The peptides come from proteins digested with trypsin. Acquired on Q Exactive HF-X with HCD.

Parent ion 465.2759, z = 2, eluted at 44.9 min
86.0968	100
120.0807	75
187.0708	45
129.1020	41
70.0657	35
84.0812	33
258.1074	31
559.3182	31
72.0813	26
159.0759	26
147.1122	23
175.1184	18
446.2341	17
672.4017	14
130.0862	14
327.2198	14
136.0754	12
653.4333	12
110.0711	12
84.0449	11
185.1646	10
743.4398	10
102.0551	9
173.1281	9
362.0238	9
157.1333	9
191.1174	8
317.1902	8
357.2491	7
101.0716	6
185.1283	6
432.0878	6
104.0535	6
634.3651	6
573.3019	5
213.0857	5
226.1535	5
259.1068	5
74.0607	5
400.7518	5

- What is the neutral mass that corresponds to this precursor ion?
  928.537 Da, found by subtracting 1.00728 from the m/z and multiplying the difference by 2.

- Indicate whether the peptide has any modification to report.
  Yes. Present: acetylation on the N-terminus.

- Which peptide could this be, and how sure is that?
  (+42.01)-SFPKAPLK - very high

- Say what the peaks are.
  147.1122 y1 +K | 357.2491 y3 +PL | 653.4333 y6 +PKA | 327.2198 y6^2+ | 400.7518 y7^2+ +F | 573.3019 b5 | 129.1020 y1-H2O | 130.0862 y1-NH3 | 259.1068 b2-H2O | 102.0551 a1 | 226.1535 internal PK | 70.0657 immonium P | 84.0812 immonium K-NH3 | 86.0968 immonium L/I | 120.0807 immonium F

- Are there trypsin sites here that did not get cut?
  The count is 1, after K4.

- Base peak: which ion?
  What appears at m/z 86.0968 is immonium L/I, namely the immonium ion of leucine or isoleucine.